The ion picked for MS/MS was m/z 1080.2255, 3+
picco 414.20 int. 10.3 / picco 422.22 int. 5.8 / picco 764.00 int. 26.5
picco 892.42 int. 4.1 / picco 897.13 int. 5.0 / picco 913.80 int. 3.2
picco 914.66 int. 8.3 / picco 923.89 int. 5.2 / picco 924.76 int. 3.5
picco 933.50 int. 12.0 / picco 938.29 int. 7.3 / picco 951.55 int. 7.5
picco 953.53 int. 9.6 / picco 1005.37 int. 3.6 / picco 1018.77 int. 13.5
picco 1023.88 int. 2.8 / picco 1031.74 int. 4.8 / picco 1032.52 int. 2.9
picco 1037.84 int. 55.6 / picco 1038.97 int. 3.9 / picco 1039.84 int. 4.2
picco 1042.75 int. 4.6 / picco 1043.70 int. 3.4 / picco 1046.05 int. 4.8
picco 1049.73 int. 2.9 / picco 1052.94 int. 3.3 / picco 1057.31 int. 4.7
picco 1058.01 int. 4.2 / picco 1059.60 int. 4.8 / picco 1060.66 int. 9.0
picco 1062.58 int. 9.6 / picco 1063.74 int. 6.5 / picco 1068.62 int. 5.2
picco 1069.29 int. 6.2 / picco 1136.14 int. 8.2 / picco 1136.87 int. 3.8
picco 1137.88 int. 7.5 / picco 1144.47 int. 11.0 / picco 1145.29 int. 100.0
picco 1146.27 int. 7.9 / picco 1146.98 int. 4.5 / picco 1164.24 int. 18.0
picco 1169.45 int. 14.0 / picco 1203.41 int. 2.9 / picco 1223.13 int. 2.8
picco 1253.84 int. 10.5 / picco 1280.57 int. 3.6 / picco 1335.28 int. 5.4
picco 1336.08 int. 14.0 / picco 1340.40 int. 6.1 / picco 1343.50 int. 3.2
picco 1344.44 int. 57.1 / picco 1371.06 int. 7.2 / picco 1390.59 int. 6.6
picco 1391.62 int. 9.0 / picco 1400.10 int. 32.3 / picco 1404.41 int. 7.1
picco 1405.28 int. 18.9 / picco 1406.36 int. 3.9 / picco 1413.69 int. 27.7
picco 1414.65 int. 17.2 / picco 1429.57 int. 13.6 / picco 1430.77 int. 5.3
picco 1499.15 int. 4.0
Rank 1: EGPVGLP[Oxidation]GIDGRP[Oxidation]GPIGPAGPRGEAGNIGFP[Oxidation]GPK (confidence 0.30)
Neutral mass: 3237.655 Da
Fragment assignments:
y4 414.20
y22 2+ 1037.84
y24 2+ 1144.47
y29 2+ 1400.10
b10 951.55
b23 2+ 1069.29
b25 2+ 1169.45
b5-H2O 422.22
b10-H2O 933.50
y29-H2O 2+ or y29-NH3 2+ 1391.62
b15-H2O or b30 2+ 1413.69

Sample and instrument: Source organism: Mus musculus. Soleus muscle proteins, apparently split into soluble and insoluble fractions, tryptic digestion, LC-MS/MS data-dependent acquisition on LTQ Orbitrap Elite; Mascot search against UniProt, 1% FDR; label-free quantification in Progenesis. Proteins were proteolysed with trypsin. MS/MS acquired on LTQ Orbitrap Elite. Fragments were measured at unit resolution, so match them within 0.5 m/z.